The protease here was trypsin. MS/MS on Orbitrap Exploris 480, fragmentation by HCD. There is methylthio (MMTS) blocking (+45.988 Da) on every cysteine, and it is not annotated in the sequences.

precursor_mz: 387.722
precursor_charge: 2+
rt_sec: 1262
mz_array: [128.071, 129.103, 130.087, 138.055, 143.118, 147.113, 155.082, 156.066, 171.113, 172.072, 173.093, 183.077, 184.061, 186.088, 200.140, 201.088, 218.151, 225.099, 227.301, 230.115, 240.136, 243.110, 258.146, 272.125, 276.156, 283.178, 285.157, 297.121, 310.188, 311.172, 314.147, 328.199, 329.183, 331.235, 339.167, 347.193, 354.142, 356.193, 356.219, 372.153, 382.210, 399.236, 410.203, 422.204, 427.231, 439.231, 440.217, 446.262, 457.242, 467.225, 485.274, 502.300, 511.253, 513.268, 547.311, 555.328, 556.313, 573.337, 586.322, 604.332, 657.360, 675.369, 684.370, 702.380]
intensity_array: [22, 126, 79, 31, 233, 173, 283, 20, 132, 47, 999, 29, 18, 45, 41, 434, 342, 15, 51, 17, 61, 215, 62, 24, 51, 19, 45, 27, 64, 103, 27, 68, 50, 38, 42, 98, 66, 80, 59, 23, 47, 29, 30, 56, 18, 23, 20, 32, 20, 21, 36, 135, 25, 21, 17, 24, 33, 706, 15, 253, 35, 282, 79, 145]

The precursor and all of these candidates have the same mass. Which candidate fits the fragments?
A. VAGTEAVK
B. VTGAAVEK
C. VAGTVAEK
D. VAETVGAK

Which one? C, VAGTVAEK.

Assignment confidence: 0.99
Matched peaks: 129.10 [y1-H2O], 130.09 [y1-NH3], 143.12 [a2], 147.11 [y1], 171.11 [b2], 200.14 [a3], 230.12 [int(AGT)], 258.15 [y2-H2O], 276.16 [y2], 311.17 [b4-H2O], 329.18 [b4], 347.19 [y3], 446.26 [y4], 547.31 [y5], 586.32 [y6-H2O], 604.33 [y6], 657.36 [y7-H2O], 675.37 [y7]